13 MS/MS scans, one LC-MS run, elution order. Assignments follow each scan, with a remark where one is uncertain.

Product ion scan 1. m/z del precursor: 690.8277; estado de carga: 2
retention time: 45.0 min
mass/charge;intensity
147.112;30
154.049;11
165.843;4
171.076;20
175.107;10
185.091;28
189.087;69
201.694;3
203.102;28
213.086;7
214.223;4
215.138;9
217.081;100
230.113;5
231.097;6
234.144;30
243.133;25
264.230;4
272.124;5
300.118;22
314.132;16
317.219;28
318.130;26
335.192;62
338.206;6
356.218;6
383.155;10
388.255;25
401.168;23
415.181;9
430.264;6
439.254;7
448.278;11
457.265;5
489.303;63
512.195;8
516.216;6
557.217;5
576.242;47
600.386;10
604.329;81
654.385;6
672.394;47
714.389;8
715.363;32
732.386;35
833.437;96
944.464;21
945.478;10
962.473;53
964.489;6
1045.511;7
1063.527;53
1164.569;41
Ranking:
- SETTETQN[+0.9840]TAGLK [high, 99%]
PTMs: deamidation on N8
Mass error: -0.6 ppm
Source protein: Large ribosomal subunit protein uL3 (rplC, Q6MJ15)
Labelled peaks: 147.112 y1; 175.107 int(TT-CO); 185.091 int(TT-H2O); 189.087 a2; 203.102 int(TT); 213.086 int(ET-H2O); 217.081 b2; 230.113 int(TQ); 231.097 int(ET); 300.118 b3-H2O; 317.219 y3; 318.130 b3; 388.255 y4; 401.168 b4-H2O; 489.303 y5; 604.329 y6; 715.363 y7-NH3; 732.386 y7; 833.437 y8; 944.464 y9-H2O; 962.473 y9; 1045.511 y10-H2O; 1063.527 y10; 1164.569 y11

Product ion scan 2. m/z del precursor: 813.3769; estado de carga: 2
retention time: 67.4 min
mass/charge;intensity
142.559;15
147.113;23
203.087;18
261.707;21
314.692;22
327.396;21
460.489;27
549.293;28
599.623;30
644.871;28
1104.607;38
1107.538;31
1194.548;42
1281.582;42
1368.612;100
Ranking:
- SGISSSDGDSLASESVK [fairly high, 90%]
PTMs: none
Mass error: -2.2 ppm
Source protein: RNA polymerase sigma-54 factor (B9G79_14300, A0A1Z3NAZ2)
Labelled peaks: 147.113 y1; 549.293 y5; 1194.548 y12; 1281.582 y13; 1368.612 y14

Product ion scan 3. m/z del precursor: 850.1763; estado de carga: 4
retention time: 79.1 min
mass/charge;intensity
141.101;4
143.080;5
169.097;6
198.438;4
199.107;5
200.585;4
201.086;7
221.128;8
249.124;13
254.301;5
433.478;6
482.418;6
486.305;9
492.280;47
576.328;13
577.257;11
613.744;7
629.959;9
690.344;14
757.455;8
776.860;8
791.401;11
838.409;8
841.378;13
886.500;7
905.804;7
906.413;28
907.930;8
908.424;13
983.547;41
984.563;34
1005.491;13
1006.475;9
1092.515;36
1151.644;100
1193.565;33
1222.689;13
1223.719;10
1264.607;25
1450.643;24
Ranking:
- AAGTTTESETKPAGAATEGTAEAAAPAPEATVTPIR via the M+1 peak [low, 60%]
Labelled peaks: 141.101 int(PA-CO); 143.080 b2; 169.097 int(PA); 199.107 int(TP); 201.086 int(AE); 486.305 y4; 492.280 y9²⁺; 576.328 y11²⁺; 757.455 y7; 886.500 y8; 907.930 b20-H2O²⁺; 908.424 b20-NH3²⁺; 983.547 y9; 1151.644 y11; 1222.689 y12

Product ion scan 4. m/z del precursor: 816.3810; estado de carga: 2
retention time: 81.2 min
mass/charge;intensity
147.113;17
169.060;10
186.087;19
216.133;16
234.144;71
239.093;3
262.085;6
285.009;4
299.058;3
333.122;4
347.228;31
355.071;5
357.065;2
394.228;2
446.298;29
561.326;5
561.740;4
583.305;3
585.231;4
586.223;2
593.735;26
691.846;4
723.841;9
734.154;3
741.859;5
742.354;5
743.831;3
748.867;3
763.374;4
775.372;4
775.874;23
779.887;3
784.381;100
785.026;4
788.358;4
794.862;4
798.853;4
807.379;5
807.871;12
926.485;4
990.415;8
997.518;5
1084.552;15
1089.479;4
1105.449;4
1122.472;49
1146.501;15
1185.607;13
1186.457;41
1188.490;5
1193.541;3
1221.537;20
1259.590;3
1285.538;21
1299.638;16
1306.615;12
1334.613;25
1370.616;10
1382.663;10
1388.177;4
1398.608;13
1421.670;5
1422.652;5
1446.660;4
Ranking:
- GQM[+15.9949]NTSAETIDVLSK with a sodium ion in place of a proton (+21.982 Da); the site is not settled [fairly high, 90%]
Labelled peaks: 147.113 y1; 169.060 b2-NH3; 186.087 b2; 216.133 y2-H2O; 234.144 y2; 262.085 int(M[+15.9949]N); 333.122 b3; 347.228 y3; 446.298 y4; 561.326 y5; 691.846 y13-CH4SO²⁺; 723.841 y13²⁺; 784.381 precursor-CH4SO²⁺; 807.379 precursor-H2O²⁺; 807.871 precursor-NH3²⁺; 926.485 y8; 997.518 y9; 1084.552 y10; 1122.472 b11-CH4SO; 1185.607 y11; 1186.457 b11; 1221.537 b12-CH4SO; 1285.538 b12; 1299.638 y12; 1334.613 b13-CH4SO; 1370.616 a13; 1398.608 b13; 1446.660 y13

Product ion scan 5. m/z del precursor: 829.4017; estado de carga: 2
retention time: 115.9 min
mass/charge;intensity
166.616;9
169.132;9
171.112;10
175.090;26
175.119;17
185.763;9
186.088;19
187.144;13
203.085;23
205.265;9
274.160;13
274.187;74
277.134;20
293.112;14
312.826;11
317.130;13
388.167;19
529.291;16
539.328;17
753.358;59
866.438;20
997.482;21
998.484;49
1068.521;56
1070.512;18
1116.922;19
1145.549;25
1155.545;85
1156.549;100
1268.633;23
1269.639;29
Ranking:
- AMGQISAMLSYNDVR via the M+2 peak [high, 99%]
PTMs: none
Labelled peaks: 175.090 a2; 175.119 y1; 186.088 int(GQ); 203.085 b2; 274.187 y2; 317.130 int(MGQ); 388.167 b4; 753.358 y6; 866.438 y7; 997.482 y8; 998.484 y8 iso1; 1068.521 y9; 1155.545 y10; 1156.549 y10 iso1; 1268.633 y11; 1269.639 y11 iso1

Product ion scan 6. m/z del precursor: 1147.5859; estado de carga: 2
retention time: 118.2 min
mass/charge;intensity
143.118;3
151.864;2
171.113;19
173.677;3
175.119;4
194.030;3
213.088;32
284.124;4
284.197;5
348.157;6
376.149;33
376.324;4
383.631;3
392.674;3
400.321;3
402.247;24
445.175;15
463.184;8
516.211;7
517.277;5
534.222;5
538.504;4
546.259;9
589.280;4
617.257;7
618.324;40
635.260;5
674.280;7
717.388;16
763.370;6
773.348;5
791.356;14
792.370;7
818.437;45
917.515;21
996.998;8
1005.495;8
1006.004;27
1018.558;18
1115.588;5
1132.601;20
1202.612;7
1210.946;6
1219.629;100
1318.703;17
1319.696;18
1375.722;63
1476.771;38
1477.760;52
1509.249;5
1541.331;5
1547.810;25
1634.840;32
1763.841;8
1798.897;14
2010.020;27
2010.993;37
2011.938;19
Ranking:
- VAIPDYSATGVSNTVTVTDNLR via the M+1 peak [high, 99%]
PTMs: none
Source protein: Serine protease (B9G79_16490, A0A1Z3NDM2)
Labelled peaks: 143.118 a2; 171.113 b2; 175.119 y1; 213.088 int(PD); 284.197 b3; 376.149 int(PDY); 402.247 y3; 463.184 int(PDYS); 517.277 y4; 534.222 int(PDYSA); 618.324 y5; 717.388 y6; 818.437 y7; 917.515 y8; 1005.495 y19²⁺; 1006.004 y19²⁺ iso1; 1018.558 y9; 1132.601 y10; 1202.612 y11-NH3; 1219.629 y11; 1318.703 y12; 1319.696 y12 iso1; 1375.722 y13; 1476.771 y14; 1547.810 y15; 1634.840 y16

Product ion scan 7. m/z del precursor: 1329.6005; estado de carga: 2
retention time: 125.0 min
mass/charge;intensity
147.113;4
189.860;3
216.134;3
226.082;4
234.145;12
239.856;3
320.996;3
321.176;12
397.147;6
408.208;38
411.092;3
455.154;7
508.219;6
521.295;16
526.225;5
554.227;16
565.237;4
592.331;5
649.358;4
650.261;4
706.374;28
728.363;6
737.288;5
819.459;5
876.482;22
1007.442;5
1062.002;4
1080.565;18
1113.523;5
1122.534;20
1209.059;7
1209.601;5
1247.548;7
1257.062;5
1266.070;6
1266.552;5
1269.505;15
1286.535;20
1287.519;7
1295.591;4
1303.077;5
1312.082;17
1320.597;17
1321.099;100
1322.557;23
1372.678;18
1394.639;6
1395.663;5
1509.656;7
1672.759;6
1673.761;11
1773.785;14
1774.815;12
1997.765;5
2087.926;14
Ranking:
- QNGDGVGGSITYDYEGFGIGGAISSSK plus a sodium ion in place of a proton (+21.982 Da), site not determined [fairly high, 90%]
Source protein: Outer membrane porin C (ompC, P06996)
Labelled peaks: 147.113 y1; 216.134 y2-H2O; 226.082 b2-NH3; 234.145 y2; 321.176 y3; 397.147 b4-H2O; 408.208 y4; 455.154 b5-NH3; 521.295 y5; 554.227 b6-NH3; 592.331 y6; 649.358 y7; 706.374 y8; 819.459 y9; 876.482 y10; 1007.442 y20-NH3²⁺; 1080.565 y12; 1113.523 y23-H2O²⁺; 1122.534 y23²⁺; 1209.601 y13; 1257.062 y26-NH3²⁺; 1269.505 b13-NH3; 1286.535 b13; 1320.597 precursor-H2O²⁺; 1321.099 precursor-NH3²⁺; 1372.678 y14; 1509.656 y15; 1672.759 y16; 1673.761 y16 iso1; 1773.785 y17; 2087.926 y21

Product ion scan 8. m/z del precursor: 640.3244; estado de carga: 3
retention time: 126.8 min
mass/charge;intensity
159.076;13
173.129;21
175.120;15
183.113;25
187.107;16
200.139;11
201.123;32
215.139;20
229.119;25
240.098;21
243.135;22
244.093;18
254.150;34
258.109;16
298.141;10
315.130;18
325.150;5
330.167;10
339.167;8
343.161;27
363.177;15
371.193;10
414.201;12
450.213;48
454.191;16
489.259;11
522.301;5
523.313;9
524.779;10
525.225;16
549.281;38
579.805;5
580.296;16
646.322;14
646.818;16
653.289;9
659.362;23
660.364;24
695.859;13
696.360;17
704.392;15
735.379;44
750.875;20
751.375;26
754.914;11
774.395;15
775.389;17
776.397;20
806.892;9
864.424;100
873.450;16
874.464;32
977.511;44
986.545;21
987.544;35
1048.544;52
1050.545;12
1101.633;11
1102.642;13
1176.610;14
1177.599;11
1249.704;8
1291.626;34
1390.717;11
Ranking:
- ASLEQVDQAIEK[+58.0055]VSGMR [medium, 75%]
Labelled peaks: 159.076 b2; 173.129 int(SL-CO); 175.120 y1; 183.113 int(SL-H2O); 187.107 int(VS); 201.123 int(SL); 215.139 int(LE-CO); 240.098 int(EQ-H2O); 243.135 int(LE); 244.093 int(DQ); 254.150 b3-H2O; 258.109 int(EQ); 315.130 int(DQA); 330.167 int(SLE); 343.161 int(QVD); 363.177 y3; 371.193 int(LEQ); 414.201 int(VDQA); 450.213 y4; 489.259 y8²⁺; 524.779 y9²⁺; 549.281 y5; 579.805 y10-H2O²⁺; 580.296 y10-NH3²⁺; 646.322 y11²⁺; 646.818 y11²⁺ iso1; 695.859 y12²⁺; 696.360 y12²⁺ iso1; 735.379 y6; 750.875 y13-H2O²⁺; 751.375 y13-NH3²⁺; 864.424 y7; 977.511 y8; 1048.544 y9; 1176.610 y10; 1291.626 y11; 1390.717 y12

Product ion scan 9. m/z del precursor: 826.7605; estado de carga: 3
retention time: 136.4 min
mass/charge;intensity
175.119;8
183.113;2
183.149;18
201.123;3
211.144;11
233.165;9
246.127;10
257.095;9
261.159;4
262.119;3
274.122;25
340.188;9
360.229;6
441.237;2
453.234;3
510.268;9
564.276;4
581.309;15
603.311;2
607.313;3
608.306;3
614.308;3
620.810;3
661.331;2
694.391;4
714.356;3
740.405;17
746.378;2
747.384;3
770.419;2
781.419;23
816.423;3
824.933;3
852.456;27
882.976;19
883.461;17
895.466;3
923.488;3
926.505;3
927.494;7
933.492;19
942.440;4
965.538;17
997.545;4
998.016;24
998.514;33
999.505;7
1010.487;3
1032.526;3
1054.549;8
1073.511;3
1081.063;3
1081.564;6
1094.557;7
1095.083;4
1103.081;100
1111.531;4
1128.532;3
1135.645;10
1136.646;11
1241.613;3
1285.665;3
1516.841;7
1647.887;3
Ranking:
- IC[+57.0215]PIETPEGPNIGLIASLATYAR, carrying a sodium ion in place of a proton (+21.982 Da) at an undetermined site [fairly high, 90%]
Source protein: DNA-directed RNA polymerase subunit beta (rpoB, Q6MJ09)
Labelled peaks: 175.119 y1; 183.113 int(SL-H2O); 183.149 int(PI-CO); 201.123 int(SL); 211.144 int(PI); 246.127 a2; 274.122 b2; 340.188 int(PIE); 441.237 int(PIET); 510.268 y4; 564.276 y5-NH3; 581.309 y5; 694.391 y6; 714.356 b6; 781.419 y7; 852.456 y8; 882.976 y17²⁺; 933.492 y18²⁺; 965.538 y9; 998.016 y19²⁺; 998.514 y19²⁺ iso1; 1054.549 y20²⁺; 1094.557 y21-NH3²⁺; 1103.081 y21²⁺; 1135.645 y11; 1136.646 y11 iso1; 1516.841 y15

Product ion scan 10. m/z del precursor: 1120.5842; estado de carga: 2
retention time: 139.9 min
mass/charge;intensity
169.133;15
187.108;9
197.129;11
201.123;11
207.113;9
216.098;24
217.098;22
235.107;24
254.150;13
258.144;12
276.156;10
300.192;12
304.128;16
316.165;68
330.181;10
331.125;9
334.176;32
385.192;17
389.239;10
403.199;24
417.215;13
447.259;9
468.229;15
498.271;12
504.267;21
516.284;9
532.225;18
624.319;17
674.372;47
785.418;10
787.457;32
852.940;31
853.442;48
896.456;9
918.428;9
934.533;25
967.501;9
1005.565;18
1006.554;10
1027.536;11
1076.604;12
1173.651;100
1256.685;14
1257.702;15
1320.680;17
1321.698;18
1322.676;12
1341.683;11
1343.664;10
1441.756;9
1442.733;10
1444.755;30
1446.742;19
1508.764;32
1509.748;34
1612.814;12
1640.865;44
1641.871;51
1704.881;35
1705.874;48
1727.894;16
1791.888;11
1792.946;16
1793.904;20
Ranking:
- FSVLSPVGMM[+15.9949]PAAFLGLDLEK via the M+2 peak [fairly high, 90%]
- FSVLSPVGM[+15.9949]MPAAFLGLDLEK via the M+2 peak [very low, 5%]
The doubt is over which residue is modified.
PTMs: oxidation on M10
Labelled peaks, assuming the first: 169.133 int(PV-CO); 187.108 int(SV); 197.129 int(PV); 201.123 int(LS); 207.113 a2; 217.098 b2-H2O; 235.107 b2; 254.150 int(PVG); 258.144 y2-H2O; 276.156 y2; 300.192 int(SVL); 316.165 b3-H2O; 334.176 b3; 385.192 int(PVGM); 389.239 y3; 447.259 b4; 504.267 y4; 516.284 b5-H2O; 532.225 int(PVGMM[+15.9949]); 674.372 y6; 787.457 y7; 852.940 y16²⁺; 853.442 y16²⁺ iso1; 896.456 y17²⁺; 934.533 y8; 1005.565 y9; 1076.604 y10; 1173.651 y11; 1256.685 y12-CH4SO; 1320.680 y12; 1444.755 y14-CH4SO; 1508.764 y14; 1640.865 y16-CH4SO; 1641.871 y16-CH4SO iso1; 1704.881 y16; 1705.874 y16 iso1; 1791.888 y17

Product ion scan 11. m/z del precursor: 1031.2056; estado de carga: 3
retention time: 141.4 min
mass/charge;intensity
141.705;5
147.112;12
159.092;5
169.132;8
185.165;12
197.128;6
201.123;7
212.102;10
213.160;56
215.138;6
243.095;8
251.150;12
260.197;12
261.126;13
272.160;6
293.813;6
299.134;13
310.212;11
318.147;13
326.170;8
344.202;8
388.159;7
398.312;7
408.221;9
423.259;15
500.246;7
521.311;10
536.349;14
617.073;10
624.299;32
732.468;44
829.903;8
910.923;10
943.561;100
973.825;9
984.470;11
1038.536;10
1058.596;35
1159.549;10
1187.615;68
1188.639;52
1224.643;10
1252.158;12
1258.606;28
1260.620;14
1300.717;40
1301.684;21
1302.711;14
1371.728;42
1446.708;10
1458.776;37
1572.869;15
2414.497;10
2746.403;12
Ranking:
- IVMPSNPLDAYGLM[+15.9949]LSAIEDPNPVLYLK via the M+2 peak [high, 99%]
PTMs: oxidation on M14
Source protein: 3-methyl-2-oxobutanoate dehydrogenase (2-methylpropanoyl-transferring) (B9G79_13730, A0A1Z3NAU4)
Labelled peaks: 147.112 y1; 169.132 int(PV-CO); 185.165 a2; 197.128 int(PV); 201.123 int(LS); 212.102 int(NP); 213.160 b2; 260.197 y2; 261.126 int(LM[+15.9949]); 272.160 int(LSA); 299.134 int(PSN); 310.212 int(PVL); 318.147 int(GLM[+15.9949]); 326.170 int(PLD); 344.202 b3; 423.259 y3; 521.311 int(PNPVL); 536.349 y4; 624.299 int(PSNPLD); 732.468 y6; 943.561 y8; 1038.536 b10; 1058.596 y9; 1187.615 y10; 1224.643 y22²⁺; 1258.606 b12; 1300.717 y11; 1371.728 y12; 1458.776 y13; 2746.403 y25

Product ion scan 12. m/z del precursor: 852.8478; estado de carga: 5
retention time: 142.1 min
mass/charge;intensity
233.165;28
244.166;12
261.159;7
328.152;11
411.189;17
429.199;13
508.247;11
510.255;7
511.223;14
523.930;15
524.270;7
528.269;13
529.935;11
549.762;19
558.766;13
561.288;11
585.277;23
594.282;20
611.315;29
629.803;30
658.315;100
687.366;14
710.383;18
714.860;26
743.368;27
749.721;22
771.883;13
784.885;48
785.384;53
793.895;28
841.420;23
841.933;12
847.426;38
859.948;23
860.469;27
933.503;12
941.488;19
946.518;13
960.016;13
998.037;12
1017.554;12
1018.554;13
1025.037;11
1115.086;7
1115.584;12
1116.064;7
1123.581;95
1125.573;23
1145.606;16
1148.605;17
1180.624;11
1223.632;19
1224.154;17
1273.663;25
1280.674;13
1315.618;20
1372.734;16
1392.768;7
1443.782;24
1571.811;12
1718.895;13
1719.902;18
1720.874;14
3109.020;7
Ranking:
- DHIAHLC[+57.0215]PATAAGIGTLLSLPTETVFQAVQQAVHVSFTTR via the M+2 peak [high, 99%]
PTMs: carbamidomethylation on C7
Source protein: 2-methylcitrate dehydratase (B9G79_06770, A0A1Z3N741)
Labelled peaks: 328.152 int(PTE); 429.199 int(PTET); 508.247 b9²⁺; 528.269 int(PTETV); 549.762 b10-H2O²⁺; 558.766 b10²⁺; 585.277 b11-H2O²⁺; 594.282 b11²⁺; 611.315 y5; 629.803 b12²⁺; 658.315 b13²⁺; 687.366 b6; 710.383 y6; 714.860 b14²⁺; 743.368 b15²⁺; 784.885 b16-H2O²⁺; 785.384 b16-H2O²⁺ iso1; 793.895 b16²⁺; 841.420 b17-H2O²⁺; 847.426 y7; 859.948 y15²⁺; 941.488 b19-H2O²⁺; 946.518 y8; 960.016 y17²⁺; 998.037 b20-H2O²⁺; 1017.554 y9; 1018.554 y9 iso1; 1115.086 y20-NH3²⁺; 1115.584 y20-NH3²⁺ iso1; 1123.581 y20²⁺; 1145.606 y10; 1223.632 y22²⁺; 1273.663 y11; 1315.618 b13; 1372.734 y12; 1443.782 y13; 1571.811 y14; 1718.895 y15; 1719.902 y15 iso1

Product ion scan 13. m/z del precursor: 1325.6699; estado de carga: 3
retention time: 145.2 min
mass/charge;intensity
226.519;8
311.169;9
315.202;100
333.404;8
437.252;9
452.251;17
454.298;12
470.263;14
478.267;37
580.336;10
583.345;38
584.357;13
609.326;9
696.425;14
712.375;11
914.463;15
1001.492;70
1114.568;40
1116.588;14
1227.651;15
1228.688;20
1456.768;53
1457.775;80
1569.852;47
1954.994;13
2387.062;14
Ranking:
- EAGVLLIEDGAQC[+57.0215]FGTEIDGQSILGTALISTTSFYPAK via the M+2 peak [fairly high, 90%]
PTMs: carbamidomethylation on C13
Source protein: Pyridoxal phosphate-dependent aminotransferase (B9G79_07925, A0A1Z3N7P2)
Labelled peaks: 315.202 y3; 452.251 b5-H2O; 470.263 b5; 478.267 y4; 583.345 b6; 696.425 b7; 712.375 y6; 914.463 y8; 1001.492 y9; 1114.568 y10; 1227.651 y11; 1456.768 y14; 1457.775 y14 iso1; 1569.852 y15

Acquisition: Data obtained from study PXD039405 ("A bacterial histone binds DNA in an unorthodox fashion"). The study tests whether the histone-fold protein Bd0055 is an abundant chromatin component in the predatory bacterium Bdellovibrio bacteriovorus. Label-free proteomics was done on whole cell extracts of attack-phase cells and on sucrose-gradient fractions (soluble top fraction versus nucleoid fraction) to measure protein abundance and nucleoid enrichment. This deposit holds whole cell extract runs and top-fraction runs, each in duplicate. Sample details: organism: Bdellovibrio bacteriovorus; material: cells; extract: whole cell extract; method: Q Exactive, HCD, 120 min gradient. Digested with trypsin. Which fragmentation method? HCD.